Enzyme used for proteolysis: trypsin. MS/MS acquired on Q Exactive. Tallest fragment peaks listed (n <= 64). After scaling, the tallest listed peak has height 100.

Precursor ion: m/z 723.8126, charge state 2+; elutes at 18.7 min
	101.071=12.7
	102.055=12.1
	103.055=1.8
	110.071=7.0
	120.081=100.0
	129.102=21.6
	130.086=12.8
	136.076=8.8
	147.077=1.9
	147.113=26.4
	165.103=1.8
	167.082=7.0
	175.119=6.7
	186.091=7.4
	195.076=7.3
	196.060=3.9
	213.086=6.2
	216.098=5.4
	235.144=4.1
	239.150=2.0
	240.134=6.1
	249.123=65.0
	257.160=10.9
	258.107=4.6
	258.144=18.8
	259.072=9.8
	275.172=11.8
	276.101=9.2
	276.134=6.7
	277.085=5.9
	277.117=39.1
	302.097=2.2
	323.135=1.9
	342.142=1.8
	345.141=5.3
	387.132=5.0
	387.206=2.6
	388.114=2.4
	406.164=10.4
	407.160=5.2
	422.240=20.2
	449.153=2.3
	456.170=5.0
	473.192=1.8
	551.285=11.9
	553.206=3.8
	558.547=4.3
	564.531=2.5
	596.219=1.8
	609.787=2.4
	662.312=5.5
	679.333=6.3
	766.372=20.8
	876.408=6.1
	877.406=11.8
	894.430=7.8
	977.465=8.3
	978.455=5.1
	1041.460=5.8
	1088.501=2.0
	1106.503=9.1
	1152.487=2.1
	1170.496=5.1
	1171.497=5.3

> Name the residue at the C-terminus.
Lysine, K.

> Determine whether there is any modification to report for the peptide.
Yes, it carries oxidation on M4.

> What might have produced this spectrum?
#1 FEEM(ox)QSQEFQK, very high, 99%

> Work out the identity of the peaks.
imm(Q)	101.071
imm(E)	102.055
imm(F)	120.081
y1-H2O	129.102
y1-NH3	130.086
y1	147.113
internal-QS	216.098
a2	249.123
y2-H2O	257.160
internal-QE	258.107
y2-NH3	258.144
internal-EM(ox)-H2O	259.072
y2	275.172
internal-M(ox)Q	276.101
internal-FQ	276.134
internal-EM(ox)	277.085
b2	277.117
internal-SQE	345.141
b3	406.164
y3	422.240
y4	551.285
b4	553.206
y5-NH3	662.312
y5	679.333
y6	766.372
y7-H2O	876.408
y7-NH3	877.406
y7	894.430
y8-CH4SO	977.465
y8	1041.460
y9-CH4SO	1106.503
y9-H2O	1152.487
y9	1170.496
y9 M+1	1171.497

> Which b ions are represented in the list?
b2, b3 and b4.

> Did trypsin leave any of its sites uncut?
Missed sites: 0.

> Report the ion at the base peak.
m/z 120.081, ion imm(F), the immonium ion of phenylalanine.

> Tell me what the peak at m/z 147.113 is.
The ion at m/z 147.113 is y1, corresponding to the last residue (K), charge 1+.